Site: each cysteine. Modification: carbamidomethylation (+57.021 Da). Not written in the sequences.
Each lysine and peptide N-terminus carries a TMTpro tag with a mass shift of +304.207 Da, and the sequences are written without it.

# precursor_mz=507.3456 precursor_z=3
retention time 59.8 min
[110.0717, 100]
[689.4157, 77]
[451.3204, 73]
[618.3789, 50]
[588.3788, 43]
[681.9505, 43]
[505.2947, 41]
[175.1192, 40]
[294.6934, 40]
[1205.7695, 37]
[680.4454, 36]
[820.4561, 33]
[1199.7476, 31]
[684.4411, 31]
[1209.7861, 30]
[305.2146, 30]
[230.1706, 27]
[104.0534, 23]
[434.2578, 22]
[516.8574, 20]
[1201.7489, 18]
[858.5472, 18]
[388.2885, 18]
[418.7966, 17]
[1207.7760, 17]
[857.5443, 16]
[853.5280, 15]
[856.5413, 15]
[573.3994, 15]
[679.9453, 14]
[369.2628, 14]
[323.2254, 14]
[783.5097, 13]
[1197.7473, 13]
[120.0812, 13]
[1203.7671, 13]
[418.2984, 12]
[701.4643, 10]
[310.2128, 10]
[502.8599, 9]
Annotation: 175.1192 y_1; 684.4411 y_6; 783.5097 y_7; 369.2628 b_1 2+; 418.7966 b_2 2+; 516.8574 b_4 2+; 573.3994 b_5 2+; 305.2146 intact tag
Possible sequences: {"KVPVLLSR": "90%"}
PTMs: only the fixed ones | Error: +2.8 ppm | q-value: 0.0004 | Protein match: DNA repair protein XRCC3 (XRCC3, O43542) | Observed mass: 1519.015 Da
Probably mixed in: EAIAMLHK, 3+, precursor 507.64. Ions: 451.3204 y_1; 505.2947 b_2; 588.3788 y_2; 618.3789 b_3; 689.4157 b_4; 701.4643 y_3; 820.4561 b_5

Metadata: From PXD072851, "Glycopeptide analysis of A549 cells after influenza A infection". Digestion protease: trypsin. Precursor fragmentation: HCD.